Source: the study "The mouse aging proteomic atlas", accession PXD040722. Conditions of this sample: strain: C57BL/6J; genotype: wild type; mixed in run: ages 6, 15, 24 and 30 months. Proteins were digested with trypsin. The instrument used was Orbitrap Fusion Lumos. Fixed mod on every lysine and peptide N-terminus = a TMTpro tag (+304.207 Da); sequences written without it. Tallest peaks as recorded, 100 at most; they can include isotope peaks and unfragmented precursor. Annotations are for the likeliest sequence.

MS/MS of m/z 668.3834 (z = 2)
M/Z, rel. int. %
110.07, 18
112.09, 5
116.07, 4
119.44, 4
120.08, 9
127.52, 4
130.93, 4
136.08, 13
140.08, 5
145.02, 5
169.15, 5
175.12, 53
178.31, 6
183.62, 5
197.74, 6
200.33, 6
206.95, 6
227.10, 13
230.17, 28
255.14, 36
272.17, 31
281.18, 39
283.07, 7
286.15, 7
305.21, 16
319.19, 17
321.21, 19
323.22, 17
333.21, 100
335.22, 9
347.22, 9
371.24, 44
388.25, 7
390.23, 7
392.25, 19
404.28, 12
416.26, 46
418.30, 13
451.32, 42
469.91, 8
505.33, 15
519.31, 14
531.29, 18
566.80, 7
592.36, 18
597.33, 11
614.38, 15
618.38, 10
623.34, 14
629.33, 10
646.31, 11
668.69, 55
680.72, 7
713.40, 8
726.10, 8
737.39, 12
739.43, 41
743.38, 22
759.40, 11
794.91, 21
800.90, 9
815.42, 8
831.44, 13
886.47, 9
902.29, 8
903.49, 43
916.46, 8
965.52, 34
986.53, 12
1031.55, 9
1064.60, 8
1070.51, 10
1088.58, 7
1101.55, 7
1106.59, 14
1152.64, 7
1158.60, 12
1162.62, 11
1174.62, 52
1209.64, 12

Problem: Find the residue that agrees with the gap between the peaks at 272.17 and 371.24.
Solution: Delta = 99.07; match: valine (V) (residue mass 99.07).

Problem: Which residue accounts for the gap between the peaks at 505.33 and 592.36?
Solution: Gap of 87.03 observed, consistent with residue mass 87.03 for serine (S).

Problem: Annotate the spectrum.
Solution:
mz,ion
175.12,y(1)
272.17,y(2)
371.24,y(3)
597.33,y(5)
831.44,y(7)
392.25,b(1)
505.33,b(2)
592.36,b(3)
739.43,b(4)
965.52,b(6)
255.14,y(2)-NH3
112.09,Imm-R-NH3
120.08,Imm-F
305.21,whole tag

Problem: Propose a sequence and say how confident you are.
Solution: SISFPEVPR (high)

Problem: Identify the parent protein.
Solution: Supervillin (Svil, Q8K4L3), residues 218 to 226.

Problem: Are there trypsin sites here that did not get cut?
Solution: Count: 0.

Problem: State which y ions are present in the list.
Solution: y1, y2, y3, y5 and y7.